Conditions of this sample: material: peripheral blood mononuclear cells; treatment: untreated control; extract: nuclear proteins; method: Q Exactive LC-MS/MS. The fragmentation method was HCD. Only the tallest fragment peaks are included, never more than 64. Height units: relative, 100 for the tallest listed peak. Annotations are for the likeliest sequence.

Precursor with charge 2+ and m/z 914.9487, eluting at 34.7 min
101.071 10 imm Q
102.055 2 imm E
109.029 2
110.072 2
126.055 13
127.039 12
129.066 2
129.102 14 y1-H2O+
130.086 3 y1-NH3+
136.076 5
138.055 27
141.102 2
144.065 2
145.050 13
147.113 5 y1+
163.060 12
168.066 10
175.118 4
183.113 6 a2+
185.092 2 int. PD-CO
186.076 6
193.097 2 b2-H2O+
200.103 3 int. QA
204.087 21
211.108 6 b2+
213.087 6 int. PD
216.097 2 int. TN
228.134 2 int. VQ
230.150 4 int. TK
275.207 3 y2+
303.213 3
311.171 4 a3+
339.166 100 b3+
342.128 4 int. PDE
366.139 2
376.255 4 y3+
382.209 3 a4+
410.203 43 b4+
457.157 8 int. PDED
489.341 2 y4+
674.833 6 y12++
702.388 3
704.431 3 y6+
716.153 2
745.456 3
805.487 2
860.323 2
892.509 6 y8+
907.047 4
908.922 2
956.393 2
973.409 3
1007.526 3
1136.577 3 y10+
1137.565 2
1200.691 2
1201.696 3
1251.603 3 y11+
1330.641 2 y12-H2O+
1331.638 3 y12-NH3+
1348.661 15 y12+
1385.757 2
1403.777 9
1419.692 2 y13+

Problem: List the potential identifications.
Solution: (pyro)-QVQAAPDEDSTTNITKK, 99%

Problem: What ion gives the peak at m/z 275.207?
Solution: Peak at m/z 275.207, assigned y2+: the last 2 residues (KK), charge 1+.

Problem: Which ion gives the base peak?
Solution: m/z 339.166, ion b3+, the first 3 residues (QVQ), charge 1+.

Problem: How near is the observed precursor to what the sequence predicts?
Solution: The computed m/z is 914.9498; the error is therefore -1.2 ppm.